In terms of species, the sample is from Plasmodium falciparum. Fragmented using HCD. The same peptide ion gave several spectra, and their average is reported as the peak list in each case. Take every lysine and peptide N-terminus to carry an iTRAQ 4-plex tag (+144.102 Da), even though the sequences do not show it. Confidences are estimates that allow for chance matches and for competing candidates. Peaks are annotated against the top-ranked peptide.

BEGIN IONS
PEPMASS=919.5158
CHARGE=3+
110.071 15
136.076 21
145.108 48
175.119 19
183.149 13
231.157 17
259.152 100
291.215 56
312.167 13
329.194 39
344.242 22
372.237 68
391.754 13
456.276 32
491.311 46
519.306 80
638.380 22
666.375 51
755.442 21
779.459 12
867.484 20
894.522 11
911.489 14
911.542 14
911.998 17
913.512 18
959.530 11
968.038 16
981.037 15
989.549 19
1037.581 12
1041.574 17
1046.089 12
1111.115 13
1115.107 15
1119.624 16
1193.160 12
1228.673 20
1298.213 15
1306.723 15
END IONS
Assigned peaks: y1 +R (175.119), y3 +PG (329.194), y7++ (391.754), y8 +E (911.542), y8++ (456.276), y18++ (989.549), y19++ +I (1046.089), y20++ +F (1119.624), y21++ +F (1193.160), b1 +N (259.152), b2 +L (372.237), b3 +F (519.306), b4 +F (666.375), b5 +I (779.459), y3-NH3 (312.167), y8-NH3 (894.522), y18-NH3++ (981.037), y19-NH3++ (1037.581), y20-NH3++ (1111.115), a1 (231.157), a2 (344.242), a3 (491.311), a4 (638.380), prec-H2O+++ (913.512), tag ion (145.108)
Best candidate: NLFFIGATNRPELLDEALLRPGR
Certainty: 0.90
Elemental formula: C122[13C]3H202N35[15N]O34
Calculated monoisotopic mass: 2755.5255 Da
Matched intensity: 72%
Bonds covered: 9 of 22
Residues the ladder does not order: G6-D15, A17-R20, P21-G22